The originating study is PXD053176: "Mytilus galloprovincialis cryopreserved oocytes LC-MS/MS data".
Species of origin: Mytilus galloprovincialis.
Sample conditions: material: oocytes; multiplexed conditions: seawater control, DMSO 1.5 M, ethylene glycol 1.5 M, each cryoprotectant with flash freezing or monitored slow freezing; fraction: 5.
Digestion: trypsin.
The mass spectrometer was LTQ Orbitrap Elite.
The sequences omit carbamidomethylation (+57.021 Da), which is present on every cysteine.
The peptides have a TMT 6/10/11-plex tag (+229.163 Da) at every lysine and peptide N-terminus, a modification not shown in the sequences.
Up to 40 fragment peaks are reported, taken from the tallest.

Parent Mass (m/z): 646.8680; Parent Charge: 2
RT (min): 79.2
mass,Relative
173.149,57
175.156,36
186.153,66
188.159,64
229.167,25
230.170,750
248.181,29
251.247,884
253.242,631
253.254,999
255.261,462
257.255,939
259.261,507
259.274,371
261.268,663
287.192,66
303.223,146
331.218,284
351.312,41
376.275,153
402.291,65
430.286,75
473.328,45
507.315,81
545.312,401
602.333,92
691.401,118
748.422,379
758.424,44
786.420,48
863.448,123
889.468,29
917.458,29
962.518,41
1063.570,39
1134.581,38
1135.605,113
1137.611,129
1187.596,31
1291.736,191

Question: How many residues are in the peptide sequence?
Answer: Its length is 8 residues.

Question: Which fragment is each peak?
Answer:
- 376.275: y1 +K
- 507.315: y2 +M
- 691.401: y4 +PS
- 748.422: y5 +G
- 863.448: y6 +D
- 962.518: y7 +V
- 331.218: b1 +T
- 430.286: b2 +V
- 545.312: b3 +D
- 602.333: b4 +G
- 786.420: b6 +PS
- 917.458: b7 +M
- 303.223: a1
- 402.291: a2
- 758.424: a6
- 889.468: a7
- 230.170: intact tag

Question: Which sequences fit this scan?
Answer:
1. TVDGPSMK - high, 99%